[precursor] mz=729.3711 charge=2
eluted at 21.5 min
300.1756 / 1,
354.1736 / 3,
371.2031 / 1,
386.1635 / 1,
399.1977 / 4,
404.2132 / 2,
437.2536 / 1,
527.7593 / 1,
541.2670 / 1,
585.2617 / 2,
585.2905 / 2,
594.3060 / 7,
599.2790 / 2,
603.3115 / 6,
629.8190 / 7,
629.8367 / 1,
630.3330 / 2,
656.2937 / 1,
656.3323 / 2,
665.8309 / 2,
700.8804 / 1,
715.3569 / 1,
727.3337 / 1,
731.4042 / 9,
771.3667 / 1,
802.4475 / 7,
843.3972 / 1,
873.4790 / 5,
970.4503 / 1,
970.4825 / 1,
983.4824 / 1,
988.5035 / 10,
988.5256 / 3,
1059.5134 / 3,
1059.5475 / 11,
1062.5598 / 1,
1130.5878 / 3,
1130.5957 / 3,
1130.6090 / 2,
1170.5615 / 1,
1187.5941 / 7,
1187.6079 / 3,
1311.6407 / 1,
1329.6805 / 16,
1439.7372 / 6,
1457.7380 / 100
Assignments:
mz,ion
404.2132,y4
603.3115,y7 +GAA
731.4042,y8 +K
802.4475,y9 +A
873.4790,y10 +A
988.5035,y11 +D
1059.5475,y12 +A
1130.5878,y13 +A
1187.6079,y14 +G
594.3060,y14²⁺
629.8190,y15²⁺ +A
1329.6805,y16 +A
399.1977,b6
585.2617,b8 +AD
656.2937,b9 +A
727.3337,b10 +A
983.4824,b13 +KGA
527.7593,b14²⁺ +A
585.2905,b15²⁺ +D
1311.6407,b17 +AA
970.4825,y11-H2O
1170.5615,y14-NH3
656.3323,y16-H2O²⁺
371.2031,a6
1457.7380,parent
Leading candidate: GAAAGAADAAKGAADAAK, probability 99%
PTMs: none
Chemical formula: C59H100N20O23
Mass error: +0.4 ppm
Bond coverage: 14 of 17
Protein's organism: Chryseobacterium nematophagum
Measured neutral mass: 1456.728 Da
Order not fixed by the main ion series: G1-A2, G12-A13

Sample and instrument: The sample derives from Chryseobacterium nematophagum. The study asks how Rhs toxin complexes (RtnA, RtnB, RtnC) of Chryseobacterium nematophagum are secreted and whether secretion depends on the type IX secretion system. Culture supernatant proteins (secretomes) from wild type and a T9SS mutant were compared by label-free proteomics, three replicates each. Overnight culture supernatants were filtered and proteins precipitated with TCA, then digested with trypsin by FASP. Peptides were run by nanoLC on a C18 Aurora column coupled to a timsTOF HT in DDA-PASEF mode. Experimental condition: material: culture supernatant (secreted proteins); genotype: wild type; time: overnight culture; extract: TCA precipitation. Peptides were produced with trypsin as the protease. The instrument was timsTOF HT.